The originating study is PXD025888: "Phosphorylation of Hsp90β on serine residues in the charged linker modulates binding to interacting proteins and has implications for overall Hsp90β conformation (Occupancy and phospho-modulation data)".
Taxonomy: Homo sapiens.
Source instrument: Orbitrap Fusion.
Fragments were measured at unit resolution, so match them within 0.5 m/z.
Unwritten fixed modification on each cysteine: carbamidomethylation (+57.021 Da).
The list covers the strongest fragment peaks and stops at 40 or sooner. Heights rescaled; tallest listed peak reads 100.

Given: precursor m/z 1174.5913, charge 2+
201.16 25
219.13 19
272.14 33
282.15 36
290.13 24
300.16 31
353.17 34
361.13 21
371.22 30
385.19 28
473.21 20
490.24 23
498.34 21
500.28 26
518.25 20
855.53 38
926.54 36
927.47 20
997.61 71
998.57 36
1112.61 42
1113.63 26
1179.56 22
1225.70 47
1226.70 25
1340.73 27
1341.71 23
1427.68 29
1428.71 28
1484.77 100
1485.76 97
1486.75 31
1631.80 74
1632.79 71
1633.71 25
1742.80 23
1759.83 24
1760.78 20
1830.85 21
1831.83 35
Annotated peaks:
- 1484.77: y14
- 1485.76: y14 M+1
- 1631.80: y15
- 997.61: y9
- 1632.79: y15 M+1
- 1225.70: y11
- 1112.61: y10
- 855.53: y7
- 998.57: y9 M+1
- 282.15: b3-H2O
- 926.54: y8
- 353.17: b4-H2O
- 272.14: y2 or a3
- 300.16: b3
- 371.22: b4
- 1427.68: y13
- 385.19: y3
- 1428.71: y13 M+1
- 1340.73: y12
- 500.28: b5-H2O
- 1113.63: y10 M+1
- 1226.70: y11 M+1
- 201.16: a2
- 1759.83: y16
- 1742.80: y16-NH3
- 1341.71: y12 M+1
- 490.24: a5
- 1830.85: y17
- 498.34: y4
- 518.25: b5
- 1760.78: y16 M+1
- 927.47: y8 M+1
Top hit: EVAAFAQFGSDLDAATQQLLSR(+10)
Assignment confidence: 0.99
Other possibilities: none found
Mods: a heavy SILAC label on R22
Chemical formula: C96[13C]6H160N24[15N]4O35
Precursor error: -0.1 ppm
Intensity explained: 86%
Bonds covered: 15 of 21
Protein: ATP synthase F(1) complex subunit alpha, mitochondrial (ATP5F1A, P25705)
Residues: 442-463
Organism: Homo sapiens
Precursor neutral mass: 2347.168 Da